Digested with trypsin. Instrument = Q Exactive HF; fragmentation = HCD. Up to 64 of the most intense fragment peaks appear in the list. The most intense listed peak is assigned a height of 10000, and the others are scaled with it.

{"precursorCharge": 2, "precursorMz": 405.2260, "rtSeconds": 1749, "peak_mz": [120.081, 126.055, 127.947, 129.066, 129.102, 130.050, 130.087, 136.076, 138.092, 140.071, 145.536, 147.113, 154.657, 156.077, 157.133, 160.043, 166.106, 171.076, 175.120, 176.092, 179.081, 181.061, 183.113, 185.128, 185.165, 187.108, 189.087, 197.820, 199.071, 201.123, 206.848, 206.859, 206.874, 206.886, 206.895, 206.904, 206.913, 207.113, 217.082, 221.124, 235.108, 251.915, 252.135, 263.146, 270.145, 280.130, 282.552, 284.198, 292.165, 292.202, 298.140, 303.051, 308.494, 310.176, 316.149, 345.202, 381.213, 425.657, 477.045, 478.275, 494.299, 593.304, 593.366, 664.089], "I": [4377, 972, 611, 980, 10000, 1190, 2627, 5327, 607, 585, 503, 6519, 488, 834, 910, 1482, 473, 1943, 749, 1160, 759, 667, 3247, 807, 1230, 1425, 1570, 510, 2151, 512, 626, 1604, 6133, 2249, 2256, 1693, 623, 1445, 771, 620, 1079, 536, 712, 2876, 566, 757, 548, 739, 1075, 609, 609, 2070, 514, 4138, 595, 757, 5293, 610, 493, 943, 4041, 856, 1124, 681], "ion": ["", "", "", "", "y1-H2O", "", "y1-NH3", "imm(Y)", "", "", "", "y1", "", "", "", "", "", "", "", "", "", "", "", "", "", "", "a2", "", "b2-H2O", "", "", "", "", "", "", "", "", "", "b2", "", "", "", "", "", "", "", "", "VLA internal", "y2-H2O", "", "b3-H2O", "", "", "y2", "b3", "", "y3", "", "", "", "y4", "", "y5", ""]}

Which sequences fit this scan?
ESVLAYK
Match confidence: very strong, 99%
Other candidates: -

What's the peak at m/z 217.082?
Peak m/z 217.082 -> b2: the first 2 residues (ES), charge 1+.

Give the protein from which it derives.
NAD(P)H dehydrogenase [quinone] 1 (NQO1, P15559), residues 71 to 77.